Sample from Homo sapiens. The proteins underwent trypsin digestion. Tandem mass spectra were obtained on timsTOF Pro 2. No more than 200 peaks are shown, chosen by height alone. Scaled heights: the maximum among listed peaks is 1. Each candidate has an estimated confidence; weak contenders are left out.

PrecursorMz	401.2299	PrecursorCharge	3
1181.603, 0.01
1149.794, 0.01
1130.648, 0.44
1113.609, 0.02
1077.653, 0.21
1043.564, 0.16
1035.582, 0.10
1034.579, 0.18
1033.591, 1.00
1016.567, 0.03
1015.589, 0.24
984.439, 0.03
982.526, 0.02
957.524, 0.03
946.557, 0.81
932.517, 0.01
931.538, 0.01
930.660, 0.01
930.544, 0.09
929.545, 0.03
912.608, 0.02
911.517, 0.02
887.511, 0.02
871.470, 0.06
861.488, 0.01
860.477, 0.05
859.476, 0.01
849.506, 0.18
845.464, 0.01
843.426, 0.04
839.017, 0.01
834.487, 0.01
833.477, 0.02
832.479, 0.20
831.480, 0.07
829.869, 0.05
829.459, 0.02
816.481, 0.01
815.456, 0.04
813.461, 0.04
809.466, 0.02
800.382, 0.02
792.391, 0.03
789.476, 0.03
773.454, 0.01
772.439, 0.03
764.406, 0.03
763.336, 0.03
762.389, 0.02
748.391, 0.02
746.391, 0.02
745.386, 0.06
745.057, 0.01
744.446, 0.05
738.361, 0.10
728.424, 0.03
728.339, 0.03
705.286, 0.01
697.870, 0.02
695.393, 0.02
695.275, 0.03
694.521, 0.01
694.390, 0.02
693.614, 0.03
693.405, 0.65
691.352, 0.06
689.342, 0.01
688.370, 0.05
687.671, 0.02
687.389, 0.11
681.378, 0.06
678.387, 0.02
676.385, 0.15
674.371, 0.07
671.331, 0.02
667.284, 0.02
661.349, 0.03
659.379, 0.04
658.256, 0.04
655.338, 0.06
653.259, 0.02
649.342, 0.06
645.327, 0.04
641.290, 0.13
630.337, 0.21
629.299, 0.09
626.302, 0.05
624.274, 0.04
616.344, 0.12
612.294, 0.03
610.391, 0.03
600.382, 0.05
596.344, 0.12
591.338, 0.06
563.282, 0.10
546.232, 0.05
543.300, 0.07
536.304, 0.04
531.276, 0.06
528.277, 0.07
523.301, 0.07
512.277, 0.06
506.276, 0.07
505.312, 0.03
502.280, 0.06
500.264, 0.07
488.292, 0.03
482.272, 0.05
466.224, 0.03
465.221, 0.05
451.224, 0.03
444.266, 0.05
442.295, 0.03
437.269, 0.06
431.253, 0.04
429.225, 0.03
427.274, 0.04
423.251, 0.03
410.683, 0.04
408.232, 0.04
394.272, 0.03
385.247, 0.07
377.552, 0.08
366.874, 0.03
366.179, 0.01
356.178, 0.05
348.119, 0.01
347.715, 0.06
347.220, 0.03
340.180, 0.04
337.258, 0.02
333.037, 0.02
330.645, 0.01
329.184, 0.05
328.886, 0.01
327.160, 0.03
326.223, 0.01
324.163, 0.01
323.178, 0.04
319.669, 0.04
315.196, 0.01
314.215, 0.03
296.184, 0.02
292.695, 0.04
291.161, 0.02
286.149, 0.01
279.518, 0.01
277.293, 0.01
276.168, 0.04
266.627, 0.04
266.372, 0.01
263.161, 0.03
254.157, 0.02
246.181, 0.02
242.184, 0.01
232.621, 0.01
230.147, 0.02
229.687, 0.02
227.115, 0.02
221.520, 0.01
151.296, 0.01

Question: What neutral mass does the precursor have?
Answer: In daltons, 1200.668, from (m/z − 1.00728) × 3.

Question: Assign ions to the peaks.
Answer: 323.178 [b7-H2O 2+]; 377.552 [y11 3+]; 676.385 [y7-NH3]; 693.405 [y7]; 832.479 [y8-NH3]; 833.477 [y8-NH3 iso1]; 834.487 [y8-NH3 iso2]; 849.506 [y8]; 946.557 [y9]; 1015.589 [y10-H2O]; 1016.567 [y10-NH3]; 1033.591 [y10]; 1113.609 [y11-NH3]; 1130.648 [y11]

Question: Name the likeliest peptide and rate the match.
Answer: APSPRPGPGPLR
Reliability: high, 95%